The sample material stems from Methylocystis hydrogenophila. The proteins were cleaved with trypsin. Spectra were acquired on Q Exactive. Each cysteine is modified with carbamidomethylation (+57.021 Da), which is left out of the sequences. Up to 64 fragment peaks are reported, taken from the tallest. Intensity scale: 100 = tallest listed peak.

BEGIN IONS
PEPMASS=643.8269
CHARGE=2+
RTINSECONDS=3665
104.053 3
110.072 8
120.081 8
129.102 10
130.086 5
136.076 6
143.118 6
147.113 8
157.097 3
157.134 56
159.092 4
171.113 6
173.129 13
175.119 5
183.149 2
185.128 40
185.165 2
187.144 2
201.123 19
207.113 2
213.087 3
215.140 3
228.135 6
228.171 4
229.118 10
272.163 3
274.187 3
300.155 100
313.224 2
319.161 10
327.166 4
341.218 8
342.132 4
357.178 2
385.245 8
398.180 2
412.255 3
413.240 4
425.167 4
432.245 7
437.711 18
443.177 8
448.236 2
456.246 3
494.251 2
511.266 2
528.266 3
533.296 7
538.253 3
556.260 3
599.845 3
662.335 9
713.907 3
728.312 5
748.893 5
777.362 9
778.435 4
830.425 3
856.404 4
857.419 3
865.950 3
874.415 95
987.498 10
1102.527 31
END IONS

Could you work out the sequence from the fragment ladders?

Since the precursor at m/z 643.8269 has charge 2+, its neutral mass is 1285.639 Da.

y ladder, starting at 19.018 for water plus a proton, read from the C-terminus:
y1 147.113: +128.095 = K
y3 319.161: +172.048 = a gap that may be D + G (this step gives no order)
y4 432.245: +113.084 = L/I
y5 533.296: +101.051 = T
y6 662.335: +129.039 = E
y7 777.362: +115.027 = D
y8 874.415: +97.053 = P
y9 987.498: +113.083 = L/I
y10 1102.527: +115.029 = D
How far from the last y ion to MH+? 184.12 = a gap that may be A + L/I (this step gives no order)

b series | from N-terminus | start H+ (1.007):
b2 185.128: +184.121 = a gap that may be A + L/I (this step gives no order)
b3 300.155: +115.027 = D
b4 413.240: +113.085 = L/I

The steps fix [184.121]DLPDETL[172.048]K, where a mass stands for residues that they leave open. Each L may be isoleucine.

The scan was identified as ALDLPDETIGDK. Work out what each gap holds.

Gap 184.121 -> AL (184.121)
Gap 172.048 -> GD (172.048)
The whole peptide comes to 1285.640 Da, against 1285.639 measured.

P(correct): 99%
Fragment matches:
y1-H2O	129.102
y1-NH3	130.086
int(IG-CO)	143.118
y1	147.113
a2	157.134
int(IG)	171.113
b2	185.128
int(TI-CO)	187.144
int(LD-CO)	201.123
int(PD)	213.087
int(TI)	215.140
int(LD)	229.118
a3	272.163
b3	300.155
y3	319.161
int(PDE)	342.132
a4	385.245
b4	413.240
y4	432.245
y8^2	437.711
int(PDET)	443.177
y9^2	494.251
y5	533.296
int(PDETI)	556.260
y6	662.335
y7	777.362
y8-H2O	856.404
y8	874.415
y9	987.498
y10	1102.527